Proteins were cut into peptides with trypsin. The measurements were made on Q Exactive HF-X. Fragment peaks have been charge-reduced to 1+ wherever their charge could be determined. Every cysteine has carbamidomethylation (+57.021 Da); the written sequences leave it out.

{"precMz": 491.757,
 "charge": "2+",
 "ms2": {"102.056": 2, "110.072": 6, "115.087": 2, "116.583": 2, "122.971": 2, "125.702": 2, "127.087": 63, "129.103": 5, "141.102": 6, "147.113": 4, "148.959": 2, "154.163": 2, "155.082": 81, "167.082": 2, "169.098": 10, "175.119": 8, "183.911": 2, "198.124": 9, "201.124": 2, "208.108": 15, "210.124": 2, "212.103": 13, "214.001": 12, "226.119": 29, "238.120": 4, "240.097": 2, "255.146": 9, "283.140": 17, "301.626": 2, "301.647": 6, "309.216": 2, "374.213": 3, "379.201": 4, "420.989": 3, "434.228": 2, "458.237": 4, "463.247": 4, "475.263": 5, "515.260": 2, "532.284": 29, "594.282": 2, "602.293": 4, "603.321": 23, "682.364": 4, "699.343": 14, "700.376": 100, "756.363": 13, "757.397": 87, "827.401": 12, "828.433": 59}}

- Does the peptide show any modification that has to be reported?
  No, nothing to report.

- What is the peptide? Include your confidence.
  {"GPAGPAGTAGAR": "99%"}

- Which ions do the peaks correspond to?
  127.09: a2; 141.10: int(PA-CO); 155.08: b2; 169.10: int(PA); 175.12: y1; 198.12: a3; 208.11: b3-H2O; 226.12: b3; 255.15: a4; 283.14: b4; 374.21: y4; 379.20: y9++; 458.24: y5-NH3; 463.25: y11++; 475.26: y5; 515.26: y6-NH3; 532.28: y6; 603.32: y7; 682.36: y8-H2O; 700.38: y8; 757.40: y9; 828.43: y10